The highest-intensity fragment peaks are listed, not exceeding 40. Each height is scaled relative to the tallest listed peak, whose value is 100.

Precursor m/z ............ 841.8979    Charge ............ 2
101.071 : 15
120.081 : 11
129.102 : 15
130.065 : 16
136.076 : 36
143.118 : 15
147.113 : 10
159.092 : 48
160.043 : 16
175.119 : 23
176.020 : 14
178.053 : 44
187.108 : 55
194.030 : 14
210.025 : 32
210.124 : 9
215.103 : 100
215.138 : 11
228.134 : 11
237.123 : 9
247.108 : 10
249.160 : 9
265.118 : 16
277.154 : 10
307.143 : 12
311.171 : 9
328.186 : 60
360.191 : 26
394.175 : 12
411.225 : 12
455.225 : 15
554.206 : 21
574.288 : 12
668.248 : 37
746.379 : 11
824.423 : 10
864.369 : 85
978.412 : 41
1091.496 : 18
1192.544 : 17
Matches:
1. DVIYTLNPVNC[Carbamidomethyl]SC[Carbamidomethyl]K, almost certain, 99%
Mods: carbamidomethylation on C11 and carbamidomethylation on C13
Chemical formula: C71H115N19O24S2
Calculated monoisotopic mass: 1681.7804 Da
Precursor mass error: +0.5 ppm
Share of listed intensity explained: 65%
Backbone bonds with an ion: 11 of 13
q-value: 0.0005
Identified fragments:
- 215.103: b2
- 864.369: y7
- 328.186: b3
- 187.108: a2
- 978.412: y8
- 668.248: y5
- 136.076: imm Y
- 554.206: y4
- 1091.496: y9
- 1192.544: y10
- 265.118: internal YT
- 129.102: y1-H2O
- 394.175: y3
- 574.288: b5-H2O
- 307.143: y2
- 215.138: internal TL
- 228.134: internal LN
- 147.113: y1
- 247.108: internal YT-H2O
- 277.154: internal IY
- 237.123: internal YT-CO
- 311.171: internal NPV
- 249.160: internal IY-CO

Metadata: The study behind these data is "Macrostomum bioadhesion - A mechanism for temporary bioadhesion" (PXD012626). The origin of the sample is Macrostomum lignano. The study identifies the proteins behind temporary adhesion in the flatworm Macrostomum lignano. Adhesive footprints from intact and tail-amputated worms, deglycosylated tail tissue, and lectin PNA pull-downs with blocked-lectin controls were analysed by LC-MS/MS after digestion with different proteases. Cleaved with trypsin. Instrument: Q Exactive, HCD.